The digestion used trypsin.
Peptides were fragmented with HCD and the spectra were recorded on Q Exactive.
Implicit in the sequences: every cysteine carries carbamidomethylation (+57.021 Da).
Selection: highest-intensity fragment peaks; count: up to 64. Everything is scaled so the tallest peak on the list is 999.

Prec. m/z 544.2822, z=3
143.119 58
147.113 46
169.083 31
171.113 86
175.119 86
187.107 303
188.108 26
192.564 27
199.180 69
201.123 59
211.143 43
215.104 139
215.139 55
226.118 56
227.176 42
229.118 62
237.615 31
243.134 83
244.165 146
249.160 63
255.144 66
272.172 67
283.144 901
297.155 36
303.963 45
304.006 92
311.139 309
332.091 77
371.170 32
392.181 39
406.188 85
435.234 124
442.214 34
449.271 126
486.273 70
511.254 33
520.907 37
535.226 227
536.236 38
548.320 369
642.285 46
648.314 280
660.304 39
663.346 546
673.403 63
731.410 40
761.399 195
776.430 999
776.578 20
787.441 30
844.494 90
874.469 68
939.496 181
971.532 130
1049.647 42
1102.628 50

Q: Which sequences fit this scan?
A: VAAAESMPLLLECAR, near certain

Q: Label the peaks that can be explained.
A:
mz,ion
143.119,a2
171.113,b2
175.119,y1
406.188,y3
486.273,y8²⁺
511.254,b6-H2O
535.226,y4
642.285,b7-H2O
648.314,y5
660.304,b7
761.399,y6
971.532,y8
Apparently also in the isolation window: FYLDLYPR (2+), giving y2 272.172, b2 311.139, y3 435.234, y4 548.320, y5 663.346, y6 776.430, y7 939.496